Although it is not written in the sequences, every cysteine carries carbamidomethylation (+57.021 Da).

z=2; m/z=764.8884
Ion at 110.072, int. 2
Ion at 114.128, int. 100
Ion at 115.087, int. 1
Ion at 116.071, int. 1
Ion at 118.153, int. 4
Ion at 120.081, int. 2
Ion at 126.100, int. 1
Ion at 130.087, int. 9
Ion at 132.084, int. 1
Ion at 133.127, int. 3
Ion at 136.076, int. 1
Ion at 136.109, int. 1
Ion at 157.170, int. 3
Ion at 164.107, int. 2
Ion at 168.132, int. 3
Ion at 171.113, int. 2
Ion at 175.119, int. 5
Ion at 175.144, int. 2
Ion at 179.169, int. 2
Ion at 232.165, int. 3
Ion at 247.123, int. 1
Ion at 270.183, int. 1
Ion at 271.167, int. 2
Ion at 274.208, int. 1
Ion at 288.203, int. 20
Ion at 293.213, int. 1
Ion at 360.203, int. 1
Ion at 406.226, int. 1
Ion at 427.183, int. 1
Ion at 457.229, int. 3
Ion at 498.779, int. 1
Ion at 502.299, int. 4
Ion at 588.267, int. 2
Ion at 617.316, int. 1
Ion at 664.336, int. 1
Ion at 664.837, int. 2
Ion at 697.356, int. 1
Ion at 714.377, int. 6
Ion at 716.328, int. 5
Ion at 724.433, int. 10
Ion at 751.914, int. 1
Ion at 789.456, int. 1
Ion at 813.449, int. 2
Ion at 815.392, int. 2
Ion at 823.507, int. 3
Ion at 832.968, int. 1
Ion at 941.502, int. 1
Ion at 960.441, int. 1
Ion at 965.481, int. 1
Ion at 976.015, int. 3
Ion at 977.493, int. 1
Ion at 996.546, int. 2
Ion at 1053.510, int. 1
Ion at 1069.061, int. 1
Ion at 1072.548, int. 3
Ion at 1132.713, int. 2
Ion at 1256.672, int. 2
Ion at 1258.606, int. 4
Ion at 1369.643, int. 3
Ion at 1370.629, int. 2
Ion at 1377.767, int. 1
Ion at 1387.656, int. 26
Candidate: [Acetyl]-VEGEMKVPDVDIR
Conf.: 99%
Other contenders: none close
Formula: C65H109N17O23S | Calculated mass: 1527.7603 Da | Precursor error: +1.3 ppm | Intensity explained: 17% | Cleavages seen: 6 of 12 | Observed mass: 1527.762 Da
Marked peaks: y1 (175.119), y2 (288.203), y4 (502.299), y5 (617.316), y6 (714.377), y7 (813.449), b6 (716.328), b7 (815.392), y6-NH3 (697.356)

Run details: The sample derives from Homo sapiens. The sample: method: dimethyl labeling, forward. The protease here was trypsin. Note that fragmentation was by HCD.